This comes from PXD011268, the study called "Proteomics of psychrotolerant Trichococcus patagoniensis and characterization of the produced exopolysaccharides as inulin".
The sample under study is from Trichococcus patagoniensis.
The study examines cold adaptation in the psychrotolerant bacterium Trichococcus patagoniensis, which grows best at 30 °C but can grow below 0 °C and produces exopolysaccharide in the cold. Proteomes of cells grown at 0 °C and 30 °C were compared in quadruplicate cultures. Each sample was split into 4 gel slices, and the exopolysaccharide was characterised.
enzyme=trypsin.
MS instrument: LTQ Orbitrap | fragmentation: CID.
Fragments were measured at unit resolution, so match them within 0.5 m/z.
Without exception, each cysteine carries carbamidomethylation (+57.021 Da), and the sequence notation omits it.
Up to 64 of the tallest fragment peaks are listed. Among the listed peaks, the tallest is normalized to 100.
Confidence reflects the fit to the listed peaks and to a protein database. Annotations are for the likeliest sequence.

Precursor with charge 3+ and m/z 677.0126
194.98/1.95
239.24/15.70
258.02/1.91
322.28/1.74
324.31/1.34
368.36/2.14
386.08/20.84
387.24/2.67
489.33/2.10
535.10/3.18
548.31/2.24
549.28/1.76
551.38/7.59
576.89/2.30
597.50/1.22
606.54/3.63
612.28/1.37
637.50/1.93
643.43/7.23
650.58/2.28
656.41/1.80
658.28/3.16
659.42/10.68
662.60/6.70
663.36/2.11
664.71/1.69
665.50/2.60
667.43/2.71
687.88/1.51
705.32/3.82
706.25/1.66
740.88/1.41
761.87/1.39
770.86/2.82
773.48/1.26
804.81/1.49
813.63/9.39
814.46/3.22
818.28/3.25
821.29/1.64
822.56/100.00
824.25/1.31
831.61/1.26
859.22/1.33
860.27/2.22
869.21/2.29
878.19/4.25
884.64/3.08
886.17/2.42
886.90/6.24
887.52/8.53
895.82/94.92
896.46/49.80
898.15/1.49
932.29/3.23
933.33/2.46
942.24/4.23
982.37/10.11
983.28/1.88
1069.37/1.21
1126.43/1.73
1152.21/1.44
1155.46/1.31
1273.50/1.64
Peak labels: 489.33 -> y4+, 705.32 -> y6+, 818.28 -> y7+, 932.29 -> y8+, 535.10 -> y9++, 822.56 -> y15++, 895.82 -> y16++, 643.43 -> y17+++, 239.24 -> b2+, 386.08 -> b3+, 606.54 -> b11++, 662.60 -> b12++, 770.86 -> b14++, 886.90 -> y16-H2O++, 813.63 -> y15-H2O++ or y15-NH3++, 387.24 -> b3+ isotope, 706.25 -> y6+ isotope, 933.33 -> y8+ isotope
Call: THFPTATFGHNISETLQK - 0.99
Calculated mass: 2028.0065 Da
Explained intensity: 63%
Bonds covered: 8 of 17
Source protein: Xaa-Pro aminopeptidase (C8U37_109116, A0A2T5IKK4)
Protein positions: 116-133
Taxon: Trichococcus patagoniensis
Measured neutral mass: 2028.016 Da